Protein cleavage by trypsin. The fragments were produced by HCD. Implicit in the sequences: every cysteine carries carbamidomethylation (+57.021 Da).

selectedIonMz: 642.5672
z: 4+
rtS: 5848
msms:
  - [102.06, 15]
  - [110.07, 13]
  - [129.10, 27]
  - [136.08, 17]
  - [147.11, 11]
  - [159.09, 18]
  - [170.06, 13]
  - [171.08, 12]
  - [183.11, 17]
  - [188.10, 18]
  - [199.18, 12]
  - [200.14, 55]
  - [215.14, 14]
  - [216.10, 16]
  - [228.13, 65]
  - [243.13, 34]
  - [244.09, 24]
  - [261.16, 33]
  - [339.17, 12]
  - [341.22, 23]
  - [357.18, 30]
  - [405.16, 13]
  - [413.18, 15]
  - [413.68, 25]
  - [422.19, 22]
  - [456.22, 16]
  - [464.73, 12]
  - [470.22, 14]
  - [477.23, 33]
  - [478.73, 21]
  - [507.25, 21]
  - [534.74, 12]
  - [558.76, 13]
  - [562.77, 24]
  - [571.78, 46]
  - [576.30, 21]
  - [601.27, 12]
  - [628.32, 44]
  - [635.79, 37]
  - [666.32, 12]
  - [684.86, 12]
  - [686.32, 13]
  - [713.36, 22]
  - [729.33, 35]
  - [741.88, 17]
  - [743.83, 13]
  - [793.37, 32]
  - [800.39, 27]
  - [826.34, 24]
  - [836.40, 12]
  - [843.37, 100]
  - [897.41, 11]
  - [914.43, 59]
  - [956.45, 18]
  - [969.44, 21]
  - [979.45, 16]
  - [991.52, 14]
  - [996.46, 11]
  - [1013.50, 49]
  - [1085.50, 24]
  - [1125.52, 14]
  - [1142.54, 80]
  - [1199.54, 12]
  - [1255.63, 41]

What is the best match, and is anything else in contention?
NTNRDQNLENLIEVNSHVSENK 99%

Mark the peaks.
y1 = 147.11, y2 = 261.16, y4 = 477.23, y5 = 576.30, y6 = 713.36, y7 = 800.39, y8 = 914.43, y9 = 1013.50, y9(2+) = 507.25, y10 = 1142.54, y10(2+) = 571.78, y11 = 1255.63, y11(2+) = 628.32, y12(2+) = 684.86, y13(2+) = 741.88, b2 = 216.10, b5 = 601.27, b6 = 729.33, b7 = 843.37, b7(2+) = 422.19, b8 = 956.45, b8(2+) = 478.73, b9 = 1085.50, b10 = 1199.54, y1-H2O = 129.10, y8-NH3 = 897.41, y10-NH3 = 1125.52, y10-H2O(2+) = 562.77, b7-NH3 = 826.34, b7-H2O(2+) = 413.18, b7-NH3(2+) = 413.68, b8-NH3(2+) = 470.22, b9-NH3(2+) = 534.74, a2 = 188.10, internal-NL-CO = 200.14, internal-LE-CO = 215.14, internal-NL = 228.13, internal-LE = 243.13, internal-DQ = 244.09, internal-NLE-H2O = 339.17, internal-NLI = 341.22, internal-NLE = 357.18, immonium E = 102.06, immonium H = 110.07

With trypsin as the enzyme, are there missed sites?
1, after R4.

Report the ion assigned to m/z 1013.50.
The identity of the m/z 1013.50 peak is y9: the last 9 residues (VNSHVSENK), charge 1+.

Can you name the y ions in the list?
y1, y2, y4, y5, y6, y7, y8, y9, y10, y11, y12 and y13.